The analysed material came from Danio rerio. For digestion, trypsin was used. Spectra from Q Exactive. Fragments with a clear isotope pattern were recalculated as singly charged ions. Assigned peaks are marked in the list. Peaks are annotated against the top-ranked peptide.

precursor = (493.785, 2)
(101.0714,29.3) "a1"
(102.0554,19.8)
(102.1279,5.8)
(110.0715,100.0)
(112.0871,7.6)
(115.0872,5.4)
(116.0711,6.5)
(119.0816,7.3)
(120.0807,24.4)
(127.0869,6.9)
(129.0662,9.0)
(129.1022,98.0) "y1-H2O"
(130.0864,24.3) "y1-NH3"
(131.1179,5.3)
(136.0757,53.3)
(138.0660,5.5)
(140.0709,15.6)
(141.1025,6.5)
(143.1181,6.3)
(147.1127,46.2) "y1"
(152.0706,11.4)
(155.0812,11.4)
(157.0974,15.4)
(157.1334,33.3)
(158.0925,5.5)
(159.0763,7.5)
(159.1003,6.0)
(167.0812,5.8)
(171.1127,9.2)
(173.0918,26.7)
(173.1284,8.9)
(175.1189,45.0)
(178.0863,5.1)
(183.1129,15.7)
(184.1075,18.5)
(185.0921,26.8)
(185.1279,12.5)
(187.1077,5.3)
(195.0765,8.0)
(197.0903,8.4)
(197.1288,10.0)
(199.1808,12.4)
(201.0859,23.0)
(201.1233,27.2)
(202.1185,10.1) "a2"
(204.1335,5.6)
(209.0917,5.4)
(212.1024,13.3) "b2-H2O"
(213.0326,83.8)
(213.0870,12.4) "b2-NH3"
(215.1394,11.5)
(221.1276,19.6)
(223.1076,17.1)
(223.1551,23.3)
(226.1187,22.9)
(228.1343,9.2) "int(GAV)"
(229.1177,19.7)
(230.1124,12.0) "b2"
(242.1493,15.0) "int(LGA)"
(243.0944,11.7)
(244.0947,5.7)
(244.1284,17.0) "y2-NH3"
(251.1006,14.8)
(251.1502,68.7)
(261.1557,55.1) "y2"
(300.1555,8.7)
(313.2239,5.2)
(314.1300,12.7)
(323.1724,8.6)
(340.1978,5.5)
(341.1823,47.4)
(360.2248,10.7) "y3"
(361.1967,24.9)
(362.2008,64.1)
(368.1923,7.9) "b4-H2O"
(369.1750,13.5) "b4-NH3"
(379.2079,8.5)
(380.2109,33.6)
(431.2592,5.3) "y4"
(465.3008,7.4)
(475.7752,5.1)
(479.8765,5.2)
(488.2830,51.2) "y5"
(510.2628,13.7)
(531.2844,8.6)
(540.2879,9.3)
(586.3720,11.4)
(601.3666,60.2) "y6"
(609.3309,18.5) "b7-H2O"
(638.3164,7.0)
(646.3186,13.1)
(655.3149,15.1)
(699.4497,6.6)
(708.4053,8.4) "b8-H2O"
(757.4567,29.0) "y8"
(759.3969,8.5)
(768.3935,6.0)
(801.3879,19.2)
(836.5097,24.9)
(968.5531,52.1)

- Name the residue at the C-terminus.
  Residue: lysine (K).

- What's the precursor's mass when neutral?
  Applying (m/z − 1.00728) × 2 yields 985.555 Da.

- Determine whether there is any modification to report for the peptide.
  Negative.

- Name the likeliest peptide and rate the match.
  QTGVLGAVNK (0.99)